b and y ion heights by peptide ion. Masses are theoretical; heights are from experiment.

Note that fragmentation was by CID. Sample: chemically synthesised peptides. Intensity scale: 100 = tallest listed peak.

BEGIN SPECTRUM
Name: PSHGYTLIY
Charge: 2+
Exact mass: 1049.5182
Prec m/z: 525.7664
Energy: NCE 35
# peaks
182.081 / 28 y1
185.092 / 1 b2
190.090 / 1 b4++
271.622 / 1 b5++
295.165 / 30 y2
322.145 / 2 b6++
322.151 / 2 b3
378.687 / 32 b7++
379.172 / 32 b4
408.249 / 3 y3
433.724 / 1 y7++
435.229 / 77 b8++
477.240 / 1 y8++
509.297 / 10 y4
542.236 / 16 b5
643.283 / 8 b6
672.360 / 2 y5
729.382 / 1 y6
756.367 / 100 b7
866.441 / 1 y7
869.452 / 74 b8
953.473 / 1 y8
END SPECTRUM

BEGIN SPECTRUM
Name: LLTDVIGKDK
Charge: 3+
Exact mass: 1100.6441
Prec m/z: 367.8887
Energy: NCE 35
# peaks
131.574 / 1 y2++
147.113 / 1 y1
195.621 / 1 y3++
224.132 / 1 y4++
227.175 / 8 b2
262.140 / 1 y2
280.674 / 1 y5++
330.208 / 4 y6++
387.721 / 1 y7++
390.235 / 1 y3
438.245 / 100 y8++
443.250 / 1 b4
447.256 / 3 y4
478.277 / 2 b9++
494.787 / 13 y9++
542.318 / 1 b5
560.340 / 1 y5
655.403 / 1 b6
659.409 / 1 y6
712.424 / 1 b7
774.436 / 1 y7
840.519 / 1 b8
875.483 / 1 y8
END SPECTRUM

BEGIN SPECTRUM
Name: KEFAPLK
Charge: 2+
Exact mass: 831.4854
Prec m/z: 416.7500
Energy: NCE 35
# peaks
147.113 / 12 y1
258.145 / 3 b2
260.197 / 2 y2
287.155 / 1 b5++
288.181 / 1 y5++
343.697 / 1 b6++
352.703 / 1 y6++
357.250 / 16 y3
405.213 / 2 b3
428.287 / 7 y4
476.250 / 6 b4
573.303 / 3 b5
575.355 / 52 y5
686.387 / 39 b6
704.398 / 100 y6
END SPECTRUM

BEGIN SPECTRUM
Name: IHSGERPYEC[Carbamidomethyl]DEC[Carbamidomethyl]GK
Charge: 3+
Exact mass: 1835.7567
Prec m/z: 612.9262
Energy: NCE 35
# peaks
198.106 / 1 b4++
204.134 / 1 y2
247.107 / 1 y4++
251.150 / 11 b2
338.182 / 1 b3
364.165 / 2 y3
389.204 / 1 b7++
395.204 / 1 b4
449.157 / 1 y7++
470.735 / 1 b8++
493.208 / 4 y4
524.246 / 1 b5
535.257 / 1 b9++
579.216 / 7 y9++
608.234 / 1 y5
657.266 / 2 y10++
672.786 / 4 b11++
680.347 / 1 b6
737.307 / 3 b12++
750.298 / 18 y12++
768.265 / 1 y6
777.400 / 1 b7
793.814 / 100 y13++
817.322 / 2 b13++
845.833 / 4 b14++
862.344 / 2 y14++
897.308 / 1 y7
940.464 / 1 b8
1060.371 / 1 y8
1069.506 / 1 b9
1157.424 / 1 y9
1313.525 / 1 y10
END SPECTRUM

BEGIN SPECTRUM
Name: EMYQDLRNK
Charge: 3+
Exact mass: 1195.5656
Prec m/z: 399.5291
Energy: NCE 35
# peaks
131.081 / 1 y2++
147.113 / 1 y1
209.132 / 1 y3++
261.090 / 1 b2
261.156 / 1 y2
265.674 / 15 y4++
323.188 / 43 y5++
387.217 / 44 y6++
417.257 / 1 y3
424.154 / 1 b3
468.716 / 100 b7++
468.749 / 100 y7++
525.737 / 1 b8++
530.341 / 1 y4
534.269 / 7 y8++
552.212 / 1 b4
645.368 / 1 y5
667.239 / 1 b5
END SPECTRUM

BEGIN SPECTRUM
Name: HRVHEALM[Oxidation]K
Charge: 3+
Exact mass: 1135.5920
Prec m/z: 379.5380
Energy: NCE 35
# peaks
147.113 / 19 y1
197.121 / 3 b3++
204.120 / 1 y3++
265.651 / 21 b4++
294.148 / 7 y2
294.167 / 7 b2
304.160 / 12 y5++
330.172 / 23 b5++
365.691 / 29 b6++
407.232 / 4 y3
422.223 / 30 y7++
422.233 / 30 b7++
478.269 / 11 y4
495.751 / 40 b8++
500.274 / 11 y8++
530.295 / 100 b4
607.312 / 6 y5
659.337 / 4 b5
730.374 / 2 b6
843.439 / 3 y7
843.458 / 3 b7
END SPECTRUM

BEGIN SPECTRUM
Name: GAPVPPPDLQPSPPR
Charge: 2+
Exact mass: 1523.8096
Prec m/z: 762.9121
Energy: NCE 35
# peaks
226.119 / 1 b3
272.172 / 1 y2
325.187 / 5 b4
369.224 / 1 y3
422.240 / 1 b5
455.243 / 1 y8++
456.257 / 1 y4
519.293 / 1 b6
552.296 / 1 y10++
553.309 / 2 y5
600.822 / 100 y11++
616.345 / 1 b7
650.356 / 1 y12++
681.368 / 1 y6
698.883 / 12 y13++
731.372 / 5 b8
734.401 / 3 y14++
794.452 / 2 y7
844.456 / 1 b9
909.479 / 1 y8
972.515 / 2 b10
1006.532 / 1 y9
1069.568 / 1 b11
1103.584 / 3 y10
1156.600 / 1 b12
1200.637 / 32 y11
1253.652 / 1 b13
1299.706 / 1 y12
1350.705 / 1 b14
1396.758 / 1 y13
END SPECTRUM

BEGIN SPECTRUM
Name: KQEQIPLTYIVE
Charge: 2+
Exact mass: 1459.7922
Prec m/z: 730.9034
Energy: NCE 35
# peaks
247.129 / 9 y2
257.161 / 1 b2
360.213 / 3 y3
386.203 / 1 b3
419.245 / 1 b7++
514.262 / 6 b4
523.276 / 4 y4
551.301 / 17 b9++
607.843 / 77 b10++
624.324 / 4 y5
627.346 / 95 b5
657.377 / 100 b11++
724.399 / 1 b6
737.408 / 1 y6
834.461 / 67 y7
837.483 / 9 b7
938.531 / 12 b8
947.545 / 3 y8
1075.603 / 1 y9
1101.594 / 19 b9
1204.646 / 1 y10
1214.678 / 37 b10
1313.746 / 2 b11
1332.705 / 1 y11
END SPECTRUM

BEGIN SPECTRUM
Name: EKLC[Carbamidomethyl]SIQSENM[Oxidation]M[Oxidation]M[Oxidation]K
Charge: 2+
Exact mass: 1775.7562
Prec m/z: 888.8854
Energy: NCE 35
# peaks
258.145 / 1 b2
294.148 / 2 y2
371.229 / 12 b3
430.221 / 2 b7++
441.184 / 7 y3
523.701 / 2 y8++
531.260 / 8 b4
538.258 / 1 b9++
588.219 / 8 y4
595.280 / 1 b10++
618.292 / 8 b5
623.759 / 3 y10++
668.797 / 4 b11++
702.262 / 29 y5
703.775 / 13 y11++
731.376 / 16 b6
742.315 / 14 b12++
760.317 / 32 y12++
815.833 / 100 b13++
831.305 / 20 y6
859.434 / 25 b7
918.337 / 73 y7
946.466 / 6 b8
1046.395 / 39 y8
1075.509 / 23 b9
1159.479 / 12 y9
1189.552 / 7 b10
1246.511 / 27 y10
1336.587 / 5 b11
1406.542 / 24 y11
1483.623 / 3 b12
1519.626 / 13 y12
1630.658 / 1 b13
END SPECTRUM

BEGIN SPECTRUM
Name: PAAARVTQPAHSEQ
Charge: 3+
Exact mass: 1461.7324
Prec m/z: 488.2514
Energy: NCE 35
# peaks
147.076 / 5 y1
169.097 / 7 b2
234.140 / 1 b5++
240.134 / 3 b3
276.119 / 1 y2
283.674 / 1 b6++
286.127 / 1 y5++
311.171 / 1 b4
334.198 / 4 b7++
334.654 / 4 y6++
363.151 / 5 y3
398.227 / 8 b8++
398.683 / 5 y7++
446.754 / 2 b9++
467.272 / 2 b5
482.272 / 14 b10++
500.210 / 3 y4
550.802 / 11 b11++
566.341 / 3 b6
571.247 / 2 y5
576.791 / 2 y10++
594.318 / 12 b12++
612.310 / 8 y11++
647.829 / 100 y12++
658.839 / 47 b13++
667.389 / 3 b7
668.300 / 20 y6
683.347 / 66 y13++
795.447 / 8 b8
796.358 / 5 y7
892.500 / 1 b9
897.406 / 1 y8
963.537 / 5 b10
996.474 / 1 y9
1100.596 / 1 b11
1152.576 / 1 y10
END SPECTRUM